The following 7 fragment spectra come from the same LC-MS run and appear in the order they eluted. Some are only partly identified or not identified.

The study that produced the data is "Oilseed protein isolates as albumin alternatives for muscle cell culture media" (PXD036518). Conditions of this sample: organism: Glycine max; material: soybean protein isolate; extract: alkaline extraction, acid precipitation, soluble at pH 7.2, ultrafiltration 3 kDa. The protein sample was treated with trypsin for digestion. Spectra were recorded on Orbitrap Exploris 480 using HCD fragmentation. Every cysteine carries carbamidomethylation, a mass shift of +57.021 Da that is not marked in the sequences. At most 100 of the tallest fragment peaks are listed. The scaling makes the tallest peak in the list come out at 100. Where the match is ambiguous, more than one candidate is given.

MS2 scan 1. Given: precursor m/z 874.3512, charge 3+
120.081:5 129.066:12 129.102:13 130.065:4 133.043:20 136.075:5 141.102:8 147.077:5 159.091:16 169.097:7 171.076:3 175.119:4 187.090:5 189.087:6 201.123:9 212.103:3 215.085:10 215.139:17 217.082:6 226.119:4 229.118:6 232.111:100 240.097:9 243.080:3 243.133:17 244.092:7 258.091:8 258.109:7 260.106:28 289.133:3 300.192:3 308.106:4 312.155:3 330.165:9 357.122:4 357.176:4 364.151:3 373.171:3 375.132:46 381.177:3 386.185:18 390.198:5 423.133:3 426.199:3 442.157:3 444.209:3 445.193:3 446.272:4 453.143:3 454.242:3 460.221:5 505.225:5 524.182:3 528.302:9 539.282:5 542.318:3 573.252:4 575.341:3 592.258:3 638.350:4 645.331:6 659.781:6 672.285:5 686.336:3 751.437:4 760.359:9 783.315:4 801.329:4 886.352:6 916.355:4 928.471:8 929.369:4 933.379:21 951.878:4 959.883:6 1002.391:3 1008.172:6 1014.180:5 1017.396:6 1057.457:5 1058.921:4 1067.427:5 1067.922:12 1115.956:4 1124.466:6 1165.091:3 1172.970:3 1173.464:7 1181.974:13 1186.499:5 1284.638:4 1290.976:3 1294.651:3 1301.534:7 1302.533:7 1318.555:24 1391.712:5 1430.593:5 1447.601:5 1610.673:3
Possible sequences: {"CVDITDFCYEPCKPSEDDKEN": "very likely"}
Precursor mass error: -3.3 ppm
Marked peaks:
a2: 232.111
b3: 375.132
b2: 260.106
y11: 1318.555
y8: 933.379
a1: 133.043
int PCK: 386.185
int IT: 215.139
int DIT: 330.165
int DI-CO: 201.123
int PC: 258.091
y11-NH3 isotope: 1302.533
y19-NH3²⁺ isotope: 1173.464
y2-H2O: 244.092
y11-NH3: 1301.534
int DI: 229.118
y11²⁺: 659.781
int TD-CO: 189.087
int TD: 217.082
Y immonium: 136.075
F immonium: 120.081
y3-NH3²⁺: 187.090
y3: 390.198
int PSEDDK: 672.285
y12: 1447.601
y17²⁺: 1067.427
y4: 505.225
y8-NH3: 916.355
int FC: 308.106
b17²⁺: 1058.921
b3-H2O: 357.122
int CK: 289.133
int TDF: 364.151
int DIT-H2O: 312.155
y13: 1610.673
int DITD: 445.193
int DFC: 423.133
int CYE: 453.143
y19-NH3²⁺: 1172.970
int TDFC: 524.182
y3-NH3: 373.171

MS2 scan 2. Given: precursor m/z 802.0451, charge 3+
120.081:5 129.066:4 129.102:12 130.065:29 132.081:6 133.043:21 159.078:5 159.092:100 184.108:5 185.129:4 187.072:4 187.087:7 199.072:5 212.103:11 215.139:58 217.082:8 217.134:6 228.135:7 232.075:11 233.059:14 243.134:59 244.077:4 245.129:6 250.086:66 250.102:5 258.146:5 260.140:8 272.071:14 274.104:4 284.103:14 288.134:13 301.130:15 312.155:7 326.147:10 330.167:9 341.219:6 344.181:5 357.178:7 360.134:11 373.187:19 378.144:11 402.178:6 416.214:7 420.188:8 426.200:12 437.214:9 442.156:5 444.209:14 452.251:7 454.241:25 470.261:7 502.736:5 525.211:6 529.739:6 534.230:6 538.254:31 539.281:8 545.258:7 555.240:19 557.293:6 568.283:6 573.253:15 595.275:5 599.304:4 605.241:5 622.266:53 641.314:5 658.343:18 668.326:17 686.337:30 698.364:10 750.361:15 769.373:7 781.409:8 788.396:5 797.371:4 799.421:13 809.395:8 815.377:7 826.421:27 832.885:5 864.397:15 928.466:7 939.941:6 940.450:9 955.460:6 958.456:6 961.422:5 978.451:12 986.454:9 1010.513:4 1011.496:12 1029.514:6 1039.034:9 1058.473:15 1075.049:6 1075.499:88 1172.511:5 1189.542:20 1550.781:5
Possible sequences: {"IESEGGLIETWNPNNKPFQCA": "near certain"}
Precursor mass error: -1.3 ppm
Marked peaks:
W immonium: 159.092
y9: 1075.499
y2: 250.086
b2: 243.134
a2: 215.139
y5: 622.266
y9²⁺: 538.254
b7: 686.337
int PNNK: 454.241
C(cam) immonium: 133.043
y10: 1189.542
int PFQ: 373.187
b6-H2O: 555.240
a7: 658.343
b7-H2O: 668.326
int WN: 301.130
y7: 864.397
b6: 573.253
y6: 750.361
y9-NH3: 1058.473
b8: 799.421
int TW: 288.134
b10-H2O: 1011.496
y8: 978.451
y2-H2O: 232.075
y3-H2O: 360.134
y3: 378.144
int NP: 212.103
int NPN: 326.147
int PNNKPF: 698.364
b3: 330.167
int ES: 217.082
b8-H2O: 781.409
int TW-CO: 260.140
b9: 928.466
int EGGL: 357.178
b3-H2O: 312.155
a6: 545.258
int GGL: 228.135
b10: 1029.514
int TWN: 402.178
int PF: 245.129
int PF-CO: 217.134
y9-NH3²⁺: 529.739
y4: 525.211
int GGLI: 341.219
y10-NH3: 1172.511
y10²⁺: 595.275
F immonium: 120.081
int NP-CO: 184.108
int ES-H2O: 199.072
y5-NH3: 605.241
y8-NH3: 961.422
int IET: 344.181
int EG-CO: 159.078
int SEG: 274.104
int EG: 187.072

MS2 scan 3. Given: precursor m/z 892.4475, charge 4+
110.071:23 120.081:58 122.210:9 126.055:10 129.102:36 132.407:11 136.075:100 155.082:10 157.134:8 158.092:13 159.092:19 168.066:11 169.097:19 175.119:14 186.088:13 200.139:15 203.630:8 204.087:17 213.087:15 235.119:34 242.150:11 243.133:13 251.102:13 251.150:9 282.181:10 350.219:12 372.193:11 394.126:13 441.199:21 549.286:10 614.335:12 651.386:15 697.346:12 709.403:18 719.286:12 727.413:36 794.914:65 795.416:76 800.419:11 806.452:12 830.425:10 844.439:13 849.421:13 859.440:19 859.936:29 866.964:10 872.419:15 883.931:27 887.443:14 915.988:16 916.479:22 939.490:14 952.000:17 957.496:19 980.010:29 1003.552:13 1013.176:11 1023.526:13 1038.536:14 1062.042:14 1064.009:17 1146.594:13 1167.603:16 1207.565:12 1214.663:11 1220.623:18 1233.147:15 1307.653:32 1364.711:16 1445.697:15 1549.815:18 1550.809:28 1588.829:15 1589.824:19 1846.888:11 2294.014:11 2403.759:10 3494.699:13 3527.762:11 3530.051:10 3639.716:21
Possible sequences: {"LHVYTLPDLDYDYGALEPAISGEIMQLHHQK": "very likely"}
Precursor mass error: +1.6 ppm
Marked peaks:
Y immonium: 136.075
y14²⁺ isotope: 795.416
y14²⁺: 794.914
b6: 727.413
y1-H2O: 129.102
y11: 1307.653
y15²⁺ isotope: 859.936
y18²⁺: 980.010
H immonium: 110.071
int PDLD: 441.199
y14 isotope: 1589.824
y15²⁺: 859.440
b6-H2O: 709.403
y10: 1220.623
y16²⁺: 915.988
b10: 1167.603
b12: 1445.697
y14: 1588.829
b8: 939.490
int DYD: 394.126
b3: 350.219
b7-H2O: 806.452
int PDLDYD: 719.286
b5: 614.335
int GAL: 242.150
int PAI: 282.181
y4: 549.286
b2: 251.150

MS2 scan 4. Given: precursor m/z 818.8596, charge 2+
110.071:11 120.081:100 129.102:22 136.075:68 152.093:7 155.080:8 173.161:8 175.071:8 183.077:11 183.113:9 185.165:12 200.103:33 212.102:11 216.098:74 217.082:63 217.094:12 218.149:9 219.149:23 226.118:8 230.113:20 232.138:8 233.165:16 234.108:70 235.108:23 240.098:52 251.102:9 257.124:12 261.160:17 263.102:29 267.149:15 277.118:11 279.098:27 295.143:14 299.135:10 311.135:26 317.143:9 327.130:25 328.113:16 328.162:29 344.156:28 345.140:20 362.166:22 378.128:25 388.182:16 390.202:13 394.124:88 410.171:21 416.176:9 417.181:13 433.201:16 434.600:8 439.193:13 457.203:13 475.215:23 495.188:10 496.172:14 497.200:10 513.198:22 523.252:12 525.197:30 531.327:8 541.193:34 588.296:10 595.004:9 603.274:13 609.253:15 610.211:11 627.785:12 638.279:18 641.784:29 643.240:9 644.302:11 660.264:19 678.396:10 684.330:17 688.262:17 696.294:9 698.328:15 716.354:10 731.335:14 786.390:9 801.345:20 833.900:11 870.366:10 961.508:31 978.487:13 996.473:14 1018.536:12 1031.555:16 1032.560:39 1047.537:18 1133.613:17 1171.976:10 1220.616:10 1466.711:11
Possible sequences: {"YDDFFLSSTQAQQS": "near certain"}
Precursor mass error: -0.4 ppm
Marked peaks:
F immonium: 120.081
b3: 394.124
y2-H2O: 216.098
y2: 234.108
Y immonium: 136.075
y2-NH3: 217.082
b4: 541.193
int DDFF: 525.197
int QAQ: 328.162
y3-H2O: 344.156
b2: 279.098
int DDF: 378.128
a4: 513.198
y3: 362.166
int DFF: 410.171
y3-NH3: 345.140
b6: 801.345
a5: 660.264
b5: 688.262
y4: 433.201
int STQA: 388.182
y7-H2O: 731.335
int DFFL: 523.252
y6-H2O: 644.302
b7-H2O: 870.366
int STQ-H2O: 299.135
int STQ: 317.143
y4-NH3: 416.176
a2: 251.102

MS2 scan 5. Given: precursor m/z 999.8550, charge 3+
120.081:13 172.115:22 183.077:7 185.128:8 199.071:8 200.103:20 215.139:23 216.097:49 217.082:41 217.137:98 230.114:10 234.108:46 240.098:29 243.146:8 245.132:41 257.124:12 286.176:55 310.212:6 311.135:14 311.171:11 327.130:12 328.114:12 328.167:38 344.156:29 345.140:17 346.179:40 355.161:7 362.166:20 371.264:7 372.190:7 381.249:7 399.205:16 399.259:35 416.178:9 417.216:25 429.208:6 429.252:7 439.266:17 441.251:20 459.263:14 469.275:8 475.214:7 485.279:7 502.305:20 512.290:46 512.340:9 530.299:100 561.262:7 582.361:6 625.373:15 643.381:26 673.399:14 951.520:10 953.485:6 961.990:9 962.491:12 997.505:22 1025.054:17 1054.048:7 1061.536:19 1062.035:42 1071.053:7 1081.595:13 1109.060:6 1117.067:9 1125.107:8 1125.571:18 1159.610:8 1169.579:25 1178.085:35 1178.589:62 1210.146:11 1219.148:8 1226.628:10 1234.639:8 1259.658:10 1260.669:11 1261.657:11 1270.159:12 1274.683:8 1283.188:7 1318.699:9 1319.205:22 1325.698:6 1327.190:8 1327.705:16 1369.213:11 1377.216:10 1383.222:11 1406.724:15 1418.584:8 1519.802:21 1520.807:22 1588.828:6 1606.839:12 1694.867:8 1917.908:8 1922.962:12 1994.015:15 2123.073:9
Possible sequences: {"MITLAIPVNKPGRFESFFLSSTQAQQS": "near certain"}
Precursor mass error: +0.1 ppm
Marked peaks:
b5: 530.299
a2: 217.137
y21²⁺ isotope: 1178.589
int TLA: 286.176
y2-H2O: 216.097
y2: 234.108
b5-H2O: 512.290
y2-NH3: 217.082
b2: 245.132
b3: 346.179
b3-H2O: 328.167
int ITLA: 399.259
y21²⁺: 1178.085
y3-H2O: 344.156
b6: 643.381
y21-NH3²⁺: 1169.579
int IT: 215.139
b24²⁺ isotope: 1319.205
int QA: 200.103
b4-H2O: 441.251
y3: 362.166
a5: 502.305
int PVNK: 439.266
b18²⁺: 1025.054
y3-NH3: 345.140
b6-H2O: 625.373
b4: 459.263
b19²⁺: 1081.595
F immonium: 120.081
y23²⁺: 1270.159
int QQ: 257.124
int PVN: 311.171
b22-H2O²⁺: 1210.146
b17²⁺: 951.520
y25²⁺: 1377.216
int TQ: 230.114
b24²⁺: 1318.699
y4-NH3: 416.178
b22²⁺: 1219.148
int LA: 185.128
int NK: 243.146
y22²⁺: 1234.639
b21-H2O²⁺: 1159.610
b20²⁺: 1125.107
b23²⁺: 1283.188
int AIPV: 381.249
y5: 561.262
int IPV: 310.212
int TQAQ: 429.208

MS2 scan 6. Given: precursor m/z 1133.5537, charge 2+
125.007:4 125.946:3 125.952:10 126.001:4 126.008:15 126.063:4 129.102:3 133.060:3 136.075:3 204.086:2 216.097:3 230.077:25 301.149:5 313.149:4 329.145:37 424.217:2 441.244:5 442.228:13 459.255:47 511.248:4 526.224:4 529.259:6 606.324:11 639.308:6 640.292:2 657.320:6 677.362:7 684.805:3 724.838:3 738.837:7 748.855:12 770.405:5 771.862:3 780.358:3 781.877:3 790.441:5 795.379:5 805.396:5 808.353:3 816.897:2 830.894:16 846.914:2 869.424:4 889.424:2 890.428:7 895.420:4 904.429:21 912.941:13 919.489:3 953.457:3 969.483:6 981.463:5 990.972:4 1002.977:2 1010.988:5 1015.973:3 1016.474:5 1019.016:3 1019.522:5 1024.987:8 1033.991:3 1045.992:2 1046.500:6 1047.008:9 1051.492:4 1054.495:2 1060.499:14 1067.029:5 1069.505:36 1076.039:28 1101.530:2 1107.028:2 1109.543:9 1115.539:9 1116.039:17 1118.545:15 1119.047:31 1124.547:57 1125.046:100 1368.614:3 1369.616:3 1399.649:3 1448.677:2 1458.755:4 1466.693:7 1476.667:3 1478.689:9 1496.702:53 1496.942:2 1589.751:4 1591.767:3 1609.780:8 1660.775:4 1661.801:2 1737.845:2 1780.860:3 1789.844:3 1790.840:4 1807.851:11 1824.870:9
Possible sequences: {"DNVISQIPSQVQELAFPGSAK plus a calcium ion in place of two protons (+37.947 Da), site not determined": "very likely"}
Marked peaks:
prec-NH3²⁺: 1125.046
prec-H2O²⁺: 1124.547
y14: 1496.702
y5: 459.255
b3: 329.145
y20²⁺: 1076.039
b2: 230.077
y17-NH3²⁺: 904.429
b4: 442.228
y17²⁺: 912.941
y14²⁺: 748.855
y6: 606.324
b16: 1807.851
y14-H2O: 1478.689
y17: 1824.870
y15: 1609.780
y7: 677.362
b6-H2O: 639.308
y18²⁺: 969.483
b6: 657.320
b5: 529.259
y20-H2O²⁺: 1067.029
y19²⁺ isotope: 1019.522
y8: 790.441
y15²⁺: 805.396
b7: 770.405
a3: 301.149
y5-H2O: 441.244
b15: 1660.775
b16-H2O isotope: 1790.840
y16²⁺: 869.424
int PSQ: 313.149
b5-H2O: 511.248
b14: 1589.751
y19²⁺: 1019.016
b16-H2O: 1789.844
y1-H2O: 129.102
y13: 1399.649
y15-H2O: 1591.767
int SQ: 216.097
b13: 1476.667
b4-H2O: 424.217
y16: 1737.845
b6-NH3: 640.292

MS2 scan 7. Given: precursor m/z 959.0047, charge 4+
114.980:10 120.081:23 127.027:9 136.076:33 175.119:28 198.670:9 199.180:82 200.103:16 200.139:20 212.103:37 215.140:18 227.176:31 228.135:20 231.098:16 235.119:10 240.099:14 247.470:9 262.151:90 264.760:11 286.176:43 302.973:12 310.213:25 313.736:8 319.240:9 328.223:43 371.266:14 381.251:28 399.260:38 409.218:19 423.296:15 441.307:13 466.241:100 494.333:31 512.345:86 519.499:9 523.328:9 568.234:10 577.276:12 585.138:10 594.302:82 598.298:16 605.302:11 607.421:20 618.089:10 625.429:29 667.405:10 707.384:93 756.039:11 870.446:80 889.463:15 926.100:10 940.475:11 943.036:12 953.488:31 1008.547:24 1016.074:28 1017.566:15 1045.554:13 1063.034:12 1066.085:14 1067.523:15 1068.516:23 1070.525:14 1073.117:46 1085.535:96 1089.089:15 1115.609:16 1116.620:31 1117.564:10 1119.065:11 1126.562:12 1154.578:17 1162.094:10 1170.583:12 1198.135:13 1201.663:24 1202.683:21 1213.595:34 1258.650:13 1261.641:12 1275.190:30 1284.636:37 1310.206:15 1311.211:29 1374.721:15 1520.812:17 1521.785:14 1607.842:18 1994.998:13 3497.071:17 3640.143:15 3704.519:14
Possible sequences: {"LITLAIPVN(deam)KPGRFESFFLSSTEAQQSYLQGFSR": "likely"}
Marked peaks:
y4: 466.241
y9: 1085.535
y6: 707.384
y2: 262.151
b5: 512.345
a2: 199.180
y5: 594.302
y7: 870.446
b19²⁺: 1073.117
int TLA: 286.176
b3: 328.223
int ITLA: 399.260
y11: 1284.636
y10: 1213.595
Y immonium: 136.076
b2: 227.176
b20²⁺: 1116.620
b5-H2O: 494.333
b23²⁺: 1275.190
b6: 625.429
int AIPV: 381.251
y1: 175.119
b3-H2O: 310.213
b22-H2O²⁺: 1201.663
y9-NH3: 1068.516
F immonium: 120.081
b6-H2O: 607.421
y3: 409.218
int IT: 215.140
y10-H2O²⁺: 598.298
int TE: 231.098
int AQ: 200.103
b4-H2O: 423.296
b25²⁺: 1374.721
y9-H2O: 1067.523
b4: 441.307
b17²⁺: 943.036
y5-NH3: 577.276